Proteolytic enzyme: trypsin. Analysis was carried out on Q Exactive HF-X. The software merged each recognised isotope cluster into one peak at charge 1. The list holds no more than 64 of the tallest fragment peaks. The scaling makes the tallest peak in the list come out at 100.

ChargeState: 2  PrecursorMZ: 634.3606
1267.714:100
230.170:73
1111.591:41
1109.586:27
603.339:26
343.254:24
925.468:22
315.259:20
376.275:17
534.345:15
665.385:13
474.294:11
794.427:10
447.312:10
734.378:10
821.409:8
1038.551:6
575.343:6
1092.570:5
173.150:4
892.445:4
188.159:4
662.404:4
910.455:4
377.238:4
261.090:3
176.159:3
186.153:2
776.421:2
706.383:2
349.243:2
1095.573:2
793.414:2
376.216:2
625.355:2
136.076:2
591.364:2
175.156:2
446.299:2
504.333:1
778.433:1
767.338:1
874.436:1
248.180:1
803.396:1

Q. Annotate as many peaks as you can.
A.
y(1) +K[TMT6plex] 376.275
y(2) +A 447.312
y(3) +S 534.345
y(4) +M 665.385
y(5) +E 794.427
y(6) +M 925.468
b(1) +[TMT6plex]-I 343.254
b(2) +M 474.294
b(3) +E 603.339
b(4) +M 734.378
b(5) +S 821.409
b(6) +A 892.445
y(5)-H2O 776.421
b(5)-H2O 803.396
b(6)-H2O 874.436
a(1) 315.259
a(2) 446.299
a(3) 575.343
a(4) 706.383
a(5) 793.414
precursor-H2O++ 625.355
precursor 1267.714
internal-ME 261.090
whole tag 230.170

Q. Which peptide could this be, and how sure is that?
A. [TMT6plex]-IMEMSAK[TMT6plex] (0.99)

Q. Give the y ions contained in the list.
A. y1, y2, y3, y4, y5 and y6.

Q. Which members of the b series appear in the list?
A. b1, b2, b3, b4, b5 and b6.

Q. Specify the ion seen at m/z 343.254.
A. The identity of the m/z 343.254 peak is b(1): the first residue (I), charge 1+.

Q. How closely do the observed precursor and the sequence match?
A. Calculated m/z: 634.3614; error: -1.2 ppm.